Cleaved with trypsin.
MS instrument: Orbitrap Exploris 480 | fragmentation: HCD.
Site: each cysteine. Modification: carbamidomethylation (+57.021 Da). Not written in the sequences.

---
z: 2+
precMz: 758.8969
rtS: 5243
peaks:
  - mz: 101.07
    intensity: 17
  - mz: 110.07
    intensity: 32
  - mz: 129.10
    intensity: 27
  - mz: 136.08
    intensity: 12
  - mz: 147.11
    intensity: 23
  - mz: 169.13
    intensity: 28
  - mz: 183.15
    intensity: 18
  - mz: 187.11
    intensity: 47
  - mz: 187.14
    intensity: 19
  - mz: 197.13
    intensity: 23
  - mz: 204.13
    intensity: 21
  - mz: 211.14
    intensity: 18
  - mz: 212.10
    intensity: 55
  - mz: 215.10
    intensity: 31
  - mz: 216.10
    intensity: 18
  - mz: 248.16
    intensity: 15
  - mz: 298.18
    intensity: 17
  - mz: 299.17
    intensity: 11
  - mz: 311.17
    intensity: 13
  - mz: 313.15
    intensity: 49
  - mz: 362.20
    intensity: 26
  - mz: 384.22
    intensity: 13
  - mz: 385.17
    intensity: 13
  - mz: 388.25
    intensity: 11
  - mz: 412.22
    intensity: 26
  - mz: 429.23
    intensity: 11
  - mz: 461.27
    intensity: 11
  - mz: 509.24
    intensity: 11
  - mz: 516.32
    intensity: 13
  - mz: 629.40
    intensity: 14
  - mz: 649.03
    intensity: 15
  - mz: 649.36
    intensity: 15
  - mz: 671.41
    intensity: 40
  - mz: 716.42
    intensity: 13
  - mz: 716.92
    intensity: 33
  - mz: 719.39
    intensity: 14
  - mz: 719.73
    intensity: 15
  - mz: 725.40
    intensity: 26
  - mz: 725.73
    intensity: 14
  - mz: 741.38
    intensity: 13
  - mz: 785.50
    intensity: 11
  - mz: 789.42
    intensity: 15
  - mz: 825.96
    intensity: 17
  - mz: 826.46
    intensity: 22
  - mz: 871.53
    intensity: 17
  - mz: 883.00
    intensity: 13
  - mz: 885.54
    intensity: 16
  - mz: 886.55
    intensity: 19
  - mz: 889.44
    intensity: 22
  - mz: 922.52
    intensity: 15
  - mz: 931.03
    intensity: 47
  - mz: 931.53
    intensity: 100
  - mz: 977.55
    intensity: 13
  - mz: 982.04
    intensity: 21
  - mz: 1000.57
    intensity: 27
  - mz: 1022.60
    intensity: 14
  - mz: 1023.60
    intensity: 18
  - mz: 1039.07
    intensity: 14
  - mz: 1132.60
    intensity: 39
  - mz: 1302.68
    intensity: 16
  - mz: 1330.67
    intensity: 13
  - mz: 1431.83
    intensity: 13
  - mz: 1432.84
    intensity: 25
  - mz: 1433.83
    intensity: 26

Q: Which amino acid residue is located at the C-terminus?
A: Lysine [K].

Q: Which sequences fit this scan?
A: DVSSQEELLQALGK - almost certain, 99%

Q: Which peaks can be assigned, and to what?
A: Imm-Q = 101.07, y1-H2O = 129.10, y1 = 147.11, a2 = 187.11, y2 = 204.13, b2 = 215.10, y4 = 388.25, y5 = 516.32, y6 = 629.40, y9 = 1000.57, y12 = 1302.68
Likely interfering peptide: VPNTPLSMPLAQHTLPLVNTK (3+, m/z 757.75): b2 = 197.13, y2 = 248.16, b3 = 311.17, y3 = 362.20, b4 = 412.22, y4 = 461.27, y6 = 671.41, y8 = 885.54, y9 = 1022.60, y13 = 1431.83